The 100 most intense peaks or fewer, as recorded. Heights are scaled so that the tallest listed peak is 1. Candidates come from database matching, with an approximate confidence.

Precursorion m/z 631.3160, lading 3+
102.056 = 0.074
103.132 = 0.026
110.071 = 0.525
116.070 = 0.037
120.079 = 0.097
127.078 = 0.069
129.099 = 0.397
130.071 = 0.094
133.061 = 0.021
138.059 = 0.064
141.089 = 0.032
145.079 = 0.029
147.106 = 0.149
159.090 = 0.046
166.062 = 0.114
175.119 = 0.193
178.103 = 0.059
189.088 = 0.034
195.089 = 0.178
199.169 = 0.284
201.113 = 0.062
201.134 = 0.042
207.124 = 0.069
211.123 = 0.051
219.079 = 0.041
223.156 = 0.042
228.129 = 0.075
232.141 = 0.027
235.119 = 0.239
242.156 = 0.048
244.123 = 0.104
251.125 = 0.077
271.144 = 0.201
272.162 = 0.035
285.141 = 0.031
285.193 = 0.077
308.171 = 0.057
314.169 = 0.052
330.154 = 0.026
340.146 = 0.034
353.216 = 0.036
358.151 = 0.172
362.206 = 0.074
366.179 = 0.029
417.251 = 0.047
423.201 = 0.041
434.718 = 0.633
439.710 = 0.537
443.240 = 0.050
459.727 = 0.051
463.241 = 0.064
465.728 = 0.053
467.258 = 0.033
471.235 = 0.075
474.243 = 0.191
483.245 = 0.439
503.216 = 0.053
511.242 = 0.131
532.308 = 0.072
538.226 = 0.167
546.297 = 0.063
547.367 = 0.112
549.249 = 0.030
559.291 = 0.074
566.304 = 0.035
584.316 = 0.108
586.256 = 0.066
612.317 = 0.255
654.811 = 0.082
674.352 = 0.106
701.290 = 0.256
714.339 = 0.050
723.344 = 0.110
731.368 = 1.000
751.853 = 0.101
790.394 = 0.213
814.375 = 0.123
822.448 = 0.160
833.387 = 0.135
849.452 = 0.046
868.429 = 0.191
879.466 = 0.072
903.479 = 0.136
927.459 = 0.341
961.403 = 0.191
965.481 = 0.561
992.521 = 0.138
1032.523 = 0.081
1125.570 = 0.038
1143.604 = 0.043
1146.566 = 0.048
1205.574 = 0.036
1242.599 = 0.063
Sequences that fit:
  ILYGHLDDPHGQEIER	confident
PTMs: none
Monoisotopic mass: 1890.9224 Da
Bond coverage: 11 of 15
Observed mass: 1890.926 Da
Residues the ladder does not order: L6-D8, I14-E15
Fragment assignments:
731.368	y6
434.718	y7++
965.481	y8
110.071	imm(H)
483.245	y8++
927.459	b8
235.119	PH internal
175.119	y1
474.243	y8-H2O++
868.429	y7
195.089	GH internal
358.151	YGH internal
833.387	y14++
723.344	y12++
584.316	b5
674.352	y5
751.853	y13++
654.811	y11++
471.235	LYGH internal
102.056	imm(E)
207.124	PH-CO internal
546.297	y4
308.171	GHL internal
714.339	y6-NH3
417.251	y3
423.201	GHLD internal
566.304	b5-H2O
366.179	HLD internal

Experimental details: The peptides come from proteins digested with trypsin.